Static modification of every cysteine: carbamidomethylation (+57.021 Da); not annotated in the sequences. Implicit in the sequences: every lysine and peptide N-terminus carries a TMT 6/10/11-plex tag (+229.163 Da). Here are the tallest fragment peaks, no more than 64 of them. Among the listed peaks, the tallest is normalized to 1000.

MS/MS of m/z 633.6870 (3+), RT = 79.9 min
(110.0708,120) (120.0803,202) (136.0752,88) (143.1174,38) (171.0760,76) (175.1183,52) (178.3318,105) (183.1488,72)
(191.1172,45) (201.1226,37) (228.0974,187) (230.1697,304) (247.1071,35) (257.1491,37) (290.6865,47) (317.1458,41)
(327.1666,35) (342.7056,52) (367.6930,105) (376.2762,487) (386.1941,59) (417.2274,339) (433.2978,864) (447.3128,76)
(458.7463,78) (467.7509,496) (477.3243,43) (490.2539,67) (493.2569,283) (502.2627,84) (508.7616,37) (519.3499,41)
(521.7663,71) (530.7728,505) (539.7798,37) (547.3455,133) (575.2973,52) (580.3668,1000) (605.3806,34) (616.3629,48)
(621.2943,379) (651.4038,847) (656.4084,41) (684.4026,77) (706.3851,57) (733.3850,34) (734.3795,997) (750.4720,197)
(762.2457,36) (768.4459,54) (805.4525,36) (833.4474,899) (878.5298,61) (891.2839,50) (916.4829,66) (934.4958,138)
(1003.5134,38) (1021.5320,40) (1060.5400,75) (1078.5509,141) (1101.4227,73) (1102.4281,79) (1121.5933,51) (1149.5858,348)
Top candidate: EMMLVTSGAVAFGK (prob. 99%)
Modified residues: only the fixed ones | Formula: C79[13C]8H145N17[15N]2O23S2 | Theoretical neutral mass: 1898.0411 Da | Cleavages seen: 12 of 13 | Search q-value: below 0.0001 | Protein match: Delta-1-pyrroline-5-carboxylate synthase (ALDH18A1, P54886) | Protein positions: 111-124 | Species: Homo sapiens | Measured neutral mass: 1898.039 Da | Order not shown by the fragments: E1-M2
Fragment matches: 376.2762 y1; 433.2978 y2; 580.3668 y3; 290.6865 y3^2; 651.4038 y4; 750.4720 y5; 878.5298 y7; 490.2539 b2; 621.2943 b3; 734.3795 b4; 833.4474 b5; 934.4958 b6; 1021.5320 b7; 1078.5509 b8; 1149.5858 b9; 916.4829 b6-18; 1003.5134 b7-18; 1060.5400 b8-18; 706.3851 a4; 805.4525 a5; 1121.5933 a9; 201.1226 internal-VT; 317.1458 internal-TSGA; 120.0803 immonium F; 230.1697 intact tag

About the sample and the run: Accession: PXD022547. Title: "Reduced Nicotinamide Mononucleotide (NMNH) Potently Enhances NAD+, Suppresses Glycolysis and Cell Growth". Sample species: Homo sapiens. Conditions of this sample: material: cultured cells. The peptides come from proteins digested with trypsin. The peptide ions were fragmented by HCD; the mass spectrometer was Orbitrap Fusion Lumos.